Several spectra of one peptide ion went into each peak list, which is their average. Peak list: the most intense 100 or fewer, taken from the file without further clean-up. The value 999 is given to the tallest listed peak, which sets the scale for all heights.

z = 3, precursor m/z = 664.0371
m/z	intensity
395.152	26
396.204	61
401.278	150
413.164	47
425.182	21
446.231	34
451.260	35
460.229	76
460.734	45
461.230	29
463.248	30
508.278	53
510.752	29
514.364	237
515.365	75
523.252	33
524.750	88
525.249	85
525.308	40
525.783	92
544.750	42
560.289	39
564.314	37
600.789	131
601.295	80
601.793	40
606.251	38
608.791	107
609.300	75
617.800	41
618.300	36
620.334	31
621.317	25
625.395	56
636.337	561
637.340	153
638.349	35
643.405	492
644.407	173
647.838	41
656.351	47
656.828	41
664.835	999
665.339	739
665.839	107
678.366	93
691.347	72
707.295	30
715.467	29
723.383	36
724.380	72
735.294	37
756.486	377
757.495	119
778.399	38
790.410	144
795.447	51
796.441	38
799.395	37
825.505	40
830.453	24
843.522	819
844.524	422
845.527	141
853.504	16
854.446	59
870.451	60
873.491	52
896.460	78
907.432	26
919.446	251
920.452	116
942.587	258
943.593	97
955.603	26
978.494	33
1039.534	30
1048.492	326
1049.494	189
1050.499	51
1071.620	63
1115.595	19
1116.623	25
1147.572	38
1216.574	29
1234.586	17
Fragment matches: 401.278 (y3), 413.164 (internal PGEE), 451.260 (b4), 460.229 (b9++), 460.734 (b9++ isotope), 461.230 (b9++ 2nd isotope), 508.278 (b5), 514.364 (y4), 515.365 (y4 isotope), 524.750 (b10++), 525.249 (b10++ isotope), 608.791 (b12-H2O++), 609.300 (b12-H2O++ isotope), 617.800 (b12++), 618.300 (b12++ isotope), 620.334 (y11-H2O++), 625.395 (y5-H2O), 636.337 (b6), 637.340 (b6 isotope), 638.349 (b6 2nd isotope), 643.405 (y5), 644.407 (y5 isotope), 756.486 (y6), 757.495 (y6 isotope), 790.410 (b8), 825.505 (y7-H2O), 843.522 (y7), 844.524 (y7 isotope), 845.527 (y7 2nd isotope), 919.446 (b9), 920.452 (b9 isotope), 942.587 (y8), 943.593 (y8 isotope), 1048.492 (b10), 1049.494 (b10 isotope), 1050.499 (b10 2nd isotope), 1071.620 (y9), 1147.572 (b11), 1216.574 (b12-H2O), 1234.586 (b12)
Leading candidate: VLTHGQPGEEVSLELILR (0.99)
Modifications: none
Elemental formula: C88H148N24O28
Calculated monoisotopic mass: 1989.0895 Da
Stretches of unproven order: V1-H4, P7-G8, I16-R18

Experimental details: Sample species: Zea mays. The method of fragmentation was CID.